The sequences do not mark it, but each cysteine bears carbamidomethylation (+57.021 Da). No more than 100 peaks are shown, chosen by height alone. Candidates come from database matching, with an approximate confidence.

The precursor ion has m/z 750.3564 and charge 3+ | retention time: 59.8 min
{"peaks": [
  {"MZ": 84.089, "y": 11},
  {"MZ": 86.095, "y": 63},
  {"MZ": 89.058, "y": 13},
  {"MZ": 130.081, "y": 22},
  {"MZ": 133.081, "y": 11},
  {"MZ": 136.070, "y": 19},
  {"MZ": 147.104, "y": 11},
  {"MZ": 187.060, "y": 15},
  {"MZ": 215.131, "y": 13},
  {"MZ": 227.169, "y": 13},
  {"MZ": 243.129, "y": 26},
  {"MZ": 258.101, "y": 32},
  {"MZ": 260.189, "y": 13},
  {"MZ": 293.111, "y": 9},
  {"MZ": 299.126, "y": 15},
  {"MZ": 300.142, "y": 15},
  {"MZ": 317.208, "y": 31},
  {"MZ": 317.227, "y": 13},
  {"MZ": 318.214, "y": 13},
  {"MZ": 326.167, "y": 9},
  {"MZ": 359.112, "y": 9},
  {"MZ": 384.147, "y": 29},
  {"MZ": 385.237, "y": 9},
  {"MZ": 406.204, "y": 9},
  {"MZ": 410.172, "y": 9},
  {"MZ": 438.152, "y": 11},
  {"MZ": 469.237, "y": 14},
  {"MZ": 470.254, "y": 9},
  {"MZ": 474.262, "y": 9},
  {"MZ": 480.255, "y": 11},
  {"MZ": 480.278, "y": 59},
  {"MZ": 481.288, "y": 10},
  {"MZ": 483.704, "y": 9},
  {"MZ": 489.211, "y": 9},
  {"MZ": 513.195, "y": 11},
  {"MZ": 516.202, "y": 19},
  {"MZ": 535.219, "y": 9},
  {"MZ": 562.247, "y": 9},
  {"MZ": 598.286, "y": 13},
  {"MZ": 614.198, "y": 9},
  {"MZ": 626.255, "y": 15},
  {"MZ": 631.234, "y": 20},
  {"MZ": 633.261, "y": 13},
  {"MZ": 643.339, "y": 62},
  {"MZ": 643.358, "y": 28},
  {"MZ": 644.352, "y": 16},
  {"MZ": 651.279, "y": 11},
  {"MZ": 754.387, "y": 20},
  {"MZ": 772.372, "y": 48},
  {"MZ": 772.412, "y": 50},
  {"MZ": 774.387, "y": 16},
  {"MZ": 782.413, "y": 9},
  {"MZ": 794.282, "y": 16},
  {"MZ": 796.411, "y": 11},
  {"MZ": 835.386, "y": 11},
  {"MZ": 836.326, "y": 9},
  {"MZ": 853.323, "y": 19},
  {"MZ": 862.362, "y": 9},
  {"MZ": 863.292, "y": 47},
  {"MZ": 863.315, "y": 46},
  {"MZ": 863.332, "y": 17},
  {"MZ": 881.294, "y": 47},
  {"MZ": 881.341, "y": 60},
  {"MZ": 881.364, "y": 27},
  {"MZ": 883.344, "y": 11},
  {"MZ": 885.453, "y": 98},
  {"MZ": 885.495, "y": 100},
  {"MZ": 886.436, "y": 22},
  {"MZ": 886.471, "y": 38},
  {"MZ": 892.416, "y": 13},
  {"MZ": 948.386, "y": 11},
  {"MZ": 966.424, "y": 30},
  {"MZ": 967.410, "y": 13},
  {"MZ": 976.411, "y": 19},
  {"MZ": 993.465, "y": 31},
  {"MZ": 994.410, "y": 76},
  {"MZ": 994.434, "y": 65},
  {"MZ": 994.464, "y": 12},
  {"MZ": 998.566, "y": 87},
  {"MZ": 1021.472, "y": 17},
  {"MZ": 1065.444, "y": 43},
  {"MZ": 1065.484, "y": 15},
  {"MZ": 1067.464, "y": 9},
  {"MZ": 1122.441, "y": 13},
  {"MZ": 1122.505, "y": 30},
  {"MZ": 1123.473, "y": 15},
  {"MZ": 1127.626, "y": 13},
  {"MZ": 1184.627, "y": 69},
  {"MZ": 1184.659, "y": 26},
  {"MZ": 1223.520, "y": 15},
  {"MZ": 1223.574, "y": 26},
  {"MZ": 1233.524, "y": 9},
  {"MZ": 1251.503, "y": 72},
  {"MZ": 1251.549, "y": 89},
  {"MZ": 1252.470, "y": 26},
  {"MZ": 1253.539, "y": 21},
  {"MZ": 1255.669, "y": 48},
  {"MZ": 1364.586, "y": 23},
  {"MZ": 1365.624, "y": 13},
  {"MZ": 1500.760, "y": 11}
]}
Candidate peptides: {"DDERDYSIAGEILEYYGIK": "very strong"}
Precursor error: -2.7 ppm | Source protein: GTP cyclohydrolase-2 (ribA, A0A086RTH6) | Order taken from the database: D1-R4, G10-E11, Y16-K19
Peak labels:
86.095 → L/I immonium
480.278 → y4
513.195 → EYYG internal
516.202 → b4
614.198 → b5-17
626.255 → b11(2+)
631.234 → b5
643.339 → y5
754.387 → y6-18
772.372 → y6
794.282 → b6
853.323 → a7
863.315 → b7-18
881.341 → b7
885.453 → y7
976.411 → b8-18
994.410 → b8
998.566 → y8
1065.444 → b9
1184.627 → y10
1233.524 → b11-18
1251.503 → b11
1255.669 → y11
1364.586 → b12

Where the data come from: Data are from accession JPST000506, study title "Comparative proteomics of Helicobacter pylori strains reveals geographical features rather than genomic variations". Sample details: organism: Helicobacter pylori. The enzyme used for digestion was trypsin.